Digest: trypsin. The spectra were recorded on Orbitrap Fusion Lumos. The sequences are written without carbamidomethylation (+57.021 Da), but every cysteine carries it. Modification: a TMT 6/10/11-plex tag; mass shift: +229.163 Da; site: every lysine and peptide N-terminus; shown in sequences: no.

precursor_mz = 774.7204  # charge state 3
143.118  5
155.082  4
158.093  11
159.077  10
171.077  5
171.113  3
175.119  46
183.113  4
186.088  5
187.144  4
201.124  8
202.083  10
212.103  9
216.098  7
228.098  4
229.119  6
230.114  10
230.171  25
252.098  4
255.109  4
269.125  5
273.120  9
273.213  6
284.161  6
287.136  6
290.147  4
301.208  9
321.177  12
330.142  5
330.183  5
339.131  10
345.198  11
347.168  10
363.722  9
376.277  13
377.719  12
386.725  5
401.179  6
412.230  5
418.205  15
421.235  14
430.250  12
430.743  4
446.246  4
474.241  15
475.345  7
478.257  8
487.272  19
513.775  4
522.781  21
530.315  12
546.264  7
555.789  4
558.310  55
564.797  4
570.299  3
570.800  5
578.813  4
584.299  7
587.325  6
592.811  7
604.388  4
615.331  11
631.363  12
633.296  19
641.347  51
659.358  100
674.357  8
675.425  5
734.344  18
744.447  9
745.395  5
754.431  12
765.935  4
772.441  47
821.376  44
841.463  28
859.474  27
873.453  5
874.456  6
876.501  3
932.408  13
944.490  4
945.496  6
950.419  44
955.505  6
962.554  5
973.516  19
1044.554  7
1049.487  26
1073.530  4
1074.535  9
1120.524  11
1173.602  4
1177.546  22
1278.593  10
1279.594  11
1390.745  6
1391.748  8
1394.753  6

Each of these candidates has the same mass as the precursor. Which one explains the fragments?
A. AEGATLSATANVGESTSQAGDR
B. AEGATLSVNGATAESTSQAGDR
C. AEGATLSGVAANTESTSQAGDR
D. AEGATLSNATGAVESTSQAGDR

D. The counts of b and y ions that match are 16 for A, 16 for B, 16 for C and 22 for D.

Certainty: 99%
Matched peaks: 143.118 (int AV-CO), 158.093 (y1-NH3), 159.077 (int TG), 171.113 (int AV), 175.119 (y1), 183.113 (int LS-H2O), 186.088 (int NA), 201.124 (int LS), 202.083 (int SN), 212.103 (int GAT-H2O), 216.098 (int SQ), 229.119 (int VE), 230.114 (int GAT), 230.171 (intact tag), 269.125 (int NAT-H2O), 273.120 (y2-NH3), 273.213 (a1), 287.136 (int NAT), 290.147 (y2), 301.208 (b1), 330.142 (y3-NH3), 347.168 (y3), 401.179 (y4-NH3), 418.205 (y4), 430.250 (b2), 487.272 (b3), 530.315 (a4), 546.264 (y5), 558.310 (b4), 631.363 (a5), 633.296 (y6), 641.347 (b5-H2O), 659.358 (b5), 734.344 (y7), 744.447 (a6), 754.431 (b6-H2O), 772.441 (b6), 821.376 (y8), 841.463 (b7-H2O), 859.474 (b7), 932.408 (y9-H2O), 950.419 (y9), 955.505 (b8-H2O), 973.516 (b8), 1044.554 (b9), 1049.487 (y10), 1120.524 (y11), 1177.546 (y12), 1278.593 (y13), 1279.594 (y13 isotope)
Apparently also in the isolation window: DELSAQAEVK (2+), giving 376.277 (y1), 474.241 (b2), 475.345 (y2), 587.325 (b3), 604.388 (y3), 674.357 (b4), 675.425 (y4), 745.395 (b5), 873.453 (b6), 944.490 (b7), 1073.530 (b8)